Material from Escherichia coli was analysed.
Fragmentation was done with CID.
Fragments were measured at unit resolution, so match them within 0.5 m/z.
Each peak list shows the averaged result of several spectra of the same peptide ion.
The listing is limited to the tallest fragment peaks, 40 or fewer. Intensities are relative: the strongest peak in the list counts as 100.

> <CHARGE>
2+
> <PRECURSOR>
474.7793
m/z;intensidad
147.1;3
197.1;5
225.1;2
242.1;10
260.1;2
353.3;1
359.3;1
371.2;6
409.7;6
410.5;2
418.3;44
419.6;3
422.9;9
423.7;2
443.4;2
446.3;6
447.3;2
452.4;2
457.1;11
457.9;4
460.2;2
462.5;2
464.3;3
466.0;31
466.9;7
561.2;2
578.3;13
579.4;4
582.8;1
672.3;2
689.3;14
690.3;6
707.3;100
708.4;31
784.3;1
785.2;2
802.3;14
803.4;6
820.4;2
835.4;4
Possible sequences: {"LKENGFIK": 0.99}
Molecular formula: C44H73N11O12
Monoisotopic mass: 947.5440 Da
Taxon: Escherichia coli
Peak identities:
147.1: y1
260.1: y2
464.3: y4
578.3: y5
707.3: y6
835.4: y7
418.3: y7++
242.1: b2
371.2: b3
689.3: b6
802.3: b7
446.3: y4-H2O
561.2: y5-NH3
225.1: b2-NH3
672.3: b6-NH3
466.0: parent-H2O++
579.4: y5 13C
708.4: y6 13C
803.4: b7 13C